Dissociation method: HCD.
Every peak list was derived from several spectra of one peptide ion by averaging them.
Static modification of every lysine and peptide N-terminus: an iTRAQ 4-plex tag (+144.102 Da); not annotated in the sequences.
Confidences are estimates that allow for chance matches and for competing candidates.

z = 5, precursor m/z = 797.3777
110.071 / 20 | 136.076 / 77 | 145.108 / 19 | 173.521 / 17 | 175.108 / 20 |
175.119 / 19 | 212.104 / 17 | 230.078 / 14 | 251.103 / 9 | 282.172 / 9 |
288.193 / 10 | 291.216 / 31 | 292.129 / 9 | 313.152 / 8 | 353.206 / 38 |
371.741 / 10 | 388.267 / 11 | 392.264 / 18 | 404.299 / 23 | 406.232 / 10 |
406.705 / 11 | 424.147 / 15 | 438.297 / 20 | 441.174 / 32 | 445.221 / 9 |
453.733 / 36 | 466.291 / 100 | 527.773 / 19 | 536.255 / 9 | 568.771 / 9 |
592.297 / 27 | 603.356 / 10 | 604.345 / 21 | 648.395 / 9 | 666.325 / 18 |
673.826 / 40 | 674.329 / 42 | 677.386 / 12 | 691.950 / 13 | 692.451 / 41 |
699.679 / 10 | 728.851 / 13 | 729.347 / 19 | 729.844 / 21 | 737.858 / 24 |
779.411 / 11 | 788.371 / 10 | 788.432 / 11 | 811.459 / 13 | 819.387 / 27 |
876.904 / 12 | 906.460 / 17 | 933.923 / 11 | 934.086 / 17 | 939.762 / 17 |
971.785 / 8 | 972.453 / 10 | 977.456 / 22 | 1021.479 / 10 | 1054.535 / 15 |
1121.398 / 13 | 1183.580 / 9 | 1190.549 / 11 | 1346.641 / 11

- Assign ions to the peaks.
  175.119 y1 +R; 648.395 y4 +SNK; 811.459 y5 +Y; 406.232 y5(2+); 1054.535 y7 +NE; 527.773 y7(2+); 1183.580 y8 +E; 592.297 y8(2+); 1346.641 y9 +Y; 673.826 y9(2+); 737.858 y10(2+) +Q; 819.387 y11(2+) +Y; 876.904 y12(2+) +D; 933.923 y13(2+) +N; 939.762 y20(3+); 282.172 b1 +H; 353.206 b2 +A; 466.291 b3 +L; 677.386 b5 +PN; 906.460 b7 +ND; 453.733 b7(2+); 728.851 y10-18(2+); 729.347 y10-17(2+); 445.221 b7-17(2+); 438.297 a3; 212.104 internal PN; 230.078 internal ND; 251.103 internal YS; 292.129 internal YQ; 441.174 internal PNND; 110.071 imm. H; 136.076 imm. Y; 145.108 whole tag; 674.329 y9(2+) 13C; 729.844 y10-17(2+) 13C

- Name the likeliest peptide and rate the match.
    HALPNNDFINNKGDDYNDYQYENEYSNKR, 0.99